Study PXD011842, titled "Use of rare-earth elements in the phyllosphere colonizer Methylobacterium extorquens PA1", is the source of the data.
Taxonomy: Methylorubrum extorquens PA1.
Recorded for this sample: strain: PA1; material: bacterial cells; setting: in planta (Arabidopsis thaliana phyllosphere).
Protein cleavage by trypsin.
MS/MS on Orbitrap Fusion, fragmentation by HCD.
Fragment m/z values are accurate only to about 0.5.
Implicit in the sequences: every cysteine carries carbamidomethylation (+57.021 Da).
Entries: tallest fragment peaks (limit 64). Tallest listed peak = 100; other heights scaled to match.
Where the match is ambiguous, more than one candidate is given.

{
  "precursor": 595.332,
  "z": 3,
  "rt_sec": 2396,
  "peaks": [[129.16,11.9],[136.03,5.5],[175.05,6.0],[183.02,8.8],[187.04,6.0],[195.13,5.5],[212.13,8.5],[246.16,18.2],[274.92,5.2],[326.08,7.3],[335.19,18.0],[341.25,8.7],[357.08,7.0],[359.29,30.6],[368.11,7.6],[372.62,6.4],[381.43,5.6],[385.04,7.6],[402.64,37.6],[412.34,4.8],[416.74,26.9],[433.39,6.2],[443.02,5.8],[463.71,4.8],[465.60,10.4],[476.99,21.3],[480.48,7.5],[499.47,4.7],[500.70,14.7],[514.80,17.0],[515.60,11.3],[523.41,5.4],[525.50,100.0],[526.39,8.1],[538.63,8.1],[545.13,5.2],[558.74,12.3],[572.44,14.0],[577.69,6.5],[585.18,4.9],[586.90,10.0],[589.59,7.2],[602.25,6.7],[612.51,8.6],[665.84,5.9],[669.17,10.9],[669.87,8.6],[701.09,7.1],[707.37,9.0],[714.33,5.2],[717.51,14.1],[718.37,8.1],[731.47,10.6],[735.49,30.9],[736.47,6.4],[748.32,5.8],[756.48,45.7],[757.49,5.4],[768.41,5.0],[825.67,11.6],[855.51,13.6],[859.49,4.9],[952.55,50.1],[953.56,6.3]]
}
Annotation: 175.05 is y1 +R | 499.47 is y4 +NPL | 612.51 is y5 +I | 335.19 is y6++ +G | 756.48 is y7 +S | 855.51 is y8 +V | 952.55 is y9 +P | 476.99 is y9++ | 525.50 is y10++ +P | 572.44 is b5 | 735.49 is b6 +Y | 416.74 is b7++ +P | 465.60 is b8++ +P | 514.80 is b9++ +V | 558.74 is b10++ +S | 586.90 is b11++ +G | 717.51 is b6-H2O | 129.16 is a1 | 707.37 is a6 | 136.03 is immonium Y | 736.47 is b6 isotope | 757.49 is y7 isotope | 953.56 is y9 isotope
Top hit: RGETKYPPVSGINPLR (99%)
PTMs: none; Matched intensity: 55%; Bond coverage: 9 of 15; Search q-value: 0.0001